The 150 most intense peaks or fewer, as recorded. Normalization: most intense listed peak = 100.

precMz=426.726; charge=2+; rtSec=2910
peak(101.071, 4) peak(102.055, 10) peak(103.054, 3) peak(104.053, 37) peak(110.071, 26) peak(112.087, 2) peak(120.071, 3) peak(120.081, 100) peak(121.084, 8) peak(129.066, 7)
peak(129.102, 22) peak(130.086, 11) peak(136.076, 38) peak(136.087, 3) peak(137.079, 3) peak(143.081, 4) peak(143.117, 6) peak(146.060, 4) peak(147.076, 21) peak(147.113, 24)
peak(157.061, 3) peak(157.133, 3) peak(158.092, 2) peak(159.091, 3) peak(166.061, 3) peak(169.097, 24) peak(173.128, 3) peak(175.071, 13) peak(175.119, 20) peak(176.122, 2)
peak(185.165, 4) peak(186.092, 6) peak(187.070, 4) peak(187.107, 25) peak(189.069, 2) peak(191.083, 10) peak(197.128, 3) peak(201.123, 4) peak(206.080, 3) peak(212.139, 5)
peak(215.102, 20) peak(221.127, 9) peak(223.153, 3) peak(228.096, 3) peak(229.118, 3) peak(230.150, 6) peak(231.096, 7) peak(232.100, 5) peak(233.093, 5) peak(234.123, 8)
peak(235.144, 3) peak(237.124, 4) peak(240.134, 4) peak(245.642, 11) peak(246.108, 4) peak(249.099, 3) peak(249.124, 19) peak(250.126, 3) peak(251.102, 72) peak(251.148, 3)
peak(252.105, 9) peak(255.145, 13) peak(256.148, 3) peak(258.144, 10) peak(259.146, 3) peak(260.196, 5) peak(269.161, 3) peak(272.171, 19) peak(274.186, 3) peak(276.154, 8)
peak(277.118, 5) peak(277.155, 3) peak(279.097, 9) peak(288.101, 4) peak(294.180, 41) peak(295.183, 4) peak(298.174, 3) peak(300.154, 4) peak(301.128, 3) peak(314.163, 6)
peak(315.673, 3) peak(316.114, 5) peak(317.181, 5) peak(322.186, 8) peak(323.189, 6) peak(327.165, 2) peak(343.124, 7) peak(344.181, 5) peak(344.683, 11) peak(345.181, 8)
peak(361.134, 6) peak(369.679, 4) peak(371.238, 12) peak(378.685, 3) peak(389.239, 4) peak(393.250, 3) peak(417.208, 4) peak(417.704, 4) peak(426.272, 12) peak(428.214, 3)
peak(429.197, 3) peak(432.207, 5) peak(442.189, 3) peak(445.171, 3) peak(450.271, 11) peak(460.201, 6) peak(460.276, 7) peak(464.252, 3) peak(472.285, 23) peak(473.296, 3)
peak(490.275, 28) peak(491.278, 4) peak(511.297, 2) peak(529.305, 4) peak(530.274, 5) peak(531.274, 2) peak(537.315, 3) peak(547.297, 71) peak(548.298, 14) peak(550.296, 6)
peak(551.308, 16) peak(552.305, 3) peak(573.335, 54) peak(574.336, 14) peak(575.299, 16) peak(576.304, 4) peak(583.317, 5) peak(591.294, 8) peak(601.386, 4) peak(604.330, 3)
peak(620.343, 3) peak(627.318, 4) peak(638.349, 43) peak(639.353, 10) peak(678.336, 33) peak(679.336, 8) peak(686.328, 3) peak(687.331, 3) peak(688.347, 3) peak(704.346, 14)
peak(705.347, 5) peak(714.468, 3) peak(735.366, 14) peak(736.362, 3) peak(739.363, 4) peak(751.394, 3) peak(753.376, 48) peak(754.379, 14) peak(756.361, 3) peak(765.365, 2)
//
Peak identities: 147.113 y1 | 294.180 y2 | 393.250 y3 | 450.271 y4 | 638.349 y6 | 753.376 y7 | 215.102 b2 | 460.201 b5 | 129.102 y1-H2O | 130.086 y1-NH3 | 620.343 y6-H2O | 735.366 y7-H2O | 442.189 b5-H2O | 187.107 a2 | 432.207 a5 | 228.096 int(STG-H2O) | 240.134 int(TGV-H2O) | 246.108 int(STG) | 258.144 int(TGV) | 361.134 int(DSTG) | 120.081 Imm-F | 121.084 Imm-F iso1 | 259.146 int(TGV) iso1 | 295.183 y2 iso1 | 639.353 y6 iso1 | 754.379 y7 iso1
Suggested sequence: VDSTGVFK - secure
PTMs: none; Formula: C38H61N9O13; Theoretical neutral mass: 851.4389 Da; Intensity explained: 29%; Bond coverage: 6 of 7; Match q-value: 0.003; Neutral mass: 851.437 Da; Specificity: one end was not made by the enzyme

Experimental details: Enzyme: trypsin. Note that fragmentation was by HCD.